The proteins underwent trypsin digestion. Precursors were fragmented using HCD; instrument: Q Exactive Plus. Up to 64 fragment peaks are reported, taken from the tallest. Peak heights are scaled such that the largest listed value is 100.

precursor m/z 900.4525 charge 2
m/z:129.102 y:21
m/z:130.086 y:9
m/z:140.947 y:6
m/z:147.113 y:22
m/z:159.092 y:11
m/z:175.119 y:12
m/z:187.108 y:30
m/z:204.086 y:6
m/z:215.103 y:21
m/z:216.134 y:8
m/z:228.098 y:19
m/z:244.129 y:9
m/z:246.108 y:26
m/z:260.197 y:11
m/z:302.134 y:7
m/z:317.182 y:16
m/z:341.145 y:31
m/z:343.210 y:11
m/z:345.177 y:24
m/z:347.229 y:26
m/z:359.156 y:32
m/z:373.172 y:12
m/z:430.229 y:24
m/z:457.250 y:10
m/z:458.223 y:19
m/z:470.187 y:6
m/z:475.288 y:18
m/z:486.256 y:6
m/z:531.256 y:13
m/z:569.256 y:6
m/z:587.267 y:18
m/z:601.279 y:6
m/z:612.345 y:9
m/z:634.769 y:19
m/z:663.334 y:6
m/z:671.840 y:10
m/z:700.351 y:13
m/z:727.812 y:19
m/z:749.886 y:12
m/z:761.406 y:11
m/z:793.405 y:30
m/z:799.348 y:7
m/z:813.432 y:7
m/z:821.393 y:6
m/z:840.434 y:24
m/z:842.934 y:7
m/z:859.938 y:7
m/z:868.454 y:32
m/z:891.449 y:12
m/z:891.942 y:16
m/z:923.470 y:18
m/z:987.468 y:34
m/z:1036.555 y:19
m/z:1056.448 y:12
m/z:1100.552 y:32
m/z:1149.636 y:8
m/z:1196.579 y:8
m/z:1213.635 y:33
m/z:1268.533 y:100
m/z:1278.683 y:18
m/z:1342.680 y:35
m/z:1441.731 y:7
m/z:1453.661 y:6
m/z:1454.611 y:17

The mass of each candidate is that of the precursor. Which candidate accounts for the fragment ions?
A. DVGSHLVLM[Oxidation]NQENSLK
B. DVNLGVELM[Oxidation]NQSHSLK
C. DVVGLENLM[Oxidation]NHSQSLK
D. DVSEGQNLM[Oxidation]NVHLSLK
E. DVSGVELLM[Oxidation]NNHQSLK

Candidate E, DVSGVELLM[Oxidation]NNHQSLK.

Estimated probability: 99%
Peaks accounted for: [(1342.680, "y11"), (987.468, "y8"), (1213.635, "y10"), (868.454, "precursor-CH4SO 2+"), (1100.552, "y9"), (359.156, "b4"), (341.145, "b4-H2O"), (793.405, "y14 2+"), (187.108, "a2"), (347.229, "y3"), (840.434, "y7"), (430.229, "a5"), (147.113, "y1"), (129.102, "y1-H2O"), (215.103, "b2"), (1036.555, "y9-CH4SO"), (458.223, "b5"), (923.470, "y8-CH4SO"), (1278.683, "y11-CH4SO"), (587.267, "b6"), (475.288, "y4"), (891.942, "precursor-NH3 2+"), (700.351, "b7"), (373.172, "int SGVE"), (749.886, "y13 2+"), (891.449, "precursor-H2O 2+"), (260.197, "y2"), (761.406, "y14-CH4SO 2+"), (671.840, "y11 2+"), (130.086, "y1-NH3"), (612.345, "y5"), (244.129, "int VSG"), (1149.636, "y10-CH4SO"), (813.432, "b8"), (842.934, "y15 2+"), (302.134, "b3"), (663.334, "y11-NH3 2+"), (1453.661, "b13"), (569.256, "b6-H2O")]